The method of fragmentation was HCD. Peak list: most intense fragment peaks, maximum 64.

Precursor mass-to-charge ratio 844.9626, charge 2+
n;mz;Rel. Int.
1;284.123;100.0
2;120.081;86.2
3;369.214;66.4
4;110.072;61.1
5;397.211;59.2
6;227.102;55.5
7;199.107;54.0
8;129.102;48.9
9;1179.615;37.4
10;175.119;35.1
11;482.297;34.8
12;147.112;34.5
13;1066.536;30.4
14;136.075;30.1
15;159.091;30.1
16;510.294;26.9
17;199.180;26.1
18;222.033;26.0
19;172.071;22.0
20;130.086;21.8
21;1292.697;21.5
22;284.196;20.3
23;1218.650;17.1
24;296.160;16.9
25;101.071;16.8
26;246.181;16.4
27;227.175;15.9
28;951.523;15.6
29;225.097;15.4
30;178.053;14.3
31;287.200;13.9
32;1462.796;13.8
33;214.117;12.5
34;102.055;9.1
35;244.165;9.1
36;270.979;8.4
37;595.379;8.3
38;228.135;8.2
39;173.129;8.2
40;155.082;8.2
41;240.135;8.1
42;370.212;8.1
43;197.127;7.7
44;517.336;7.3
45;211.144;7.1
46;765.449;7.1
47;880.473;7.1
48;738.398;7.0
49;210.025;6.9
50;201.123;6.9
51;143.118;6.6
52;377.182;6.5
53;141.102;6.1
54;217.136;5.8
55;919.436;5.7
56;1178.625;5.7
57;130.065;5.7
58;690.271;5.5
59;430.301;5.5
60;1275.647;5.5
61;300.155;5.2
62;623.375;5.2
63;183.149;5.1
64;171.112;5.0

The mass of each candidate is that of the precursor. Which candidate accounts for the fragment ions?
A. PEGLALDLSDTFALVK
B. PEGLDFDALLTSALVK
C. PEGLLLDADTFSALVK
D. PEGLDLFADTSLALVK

C, that is, PEGLLLDADTFSALVK. How many b and y ions does each candidate match? 9 for A, 9 for B, 17 for C and 8 for D.

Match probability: 99%
Annotation:
102.055 E immonium
120.081 F immonium
129.102 y1-H2O+
130.086 y1-NH3+
143.118 int. GL-CO
147.112 y1+
171.112 int. GL
199.107 a2+
199.180 int. LL-CO
227.102 b2+
227.175 int. LL
246.181 y2+
284.123 b3+
284.196 int. GLL
300.155 int. EGL
369.214 a4+
397.211 b4+
430.301 y4+
482.297 a5+
510.294 b5+
517.336 y5+
595.379 a6+
623.375 b6+
738.398 b7+
765.449 y7+
880.473 y8+
951.523 y9+
1066.536 y10+
1179.615 y11+
1292.697 y12+
1462.796 y14+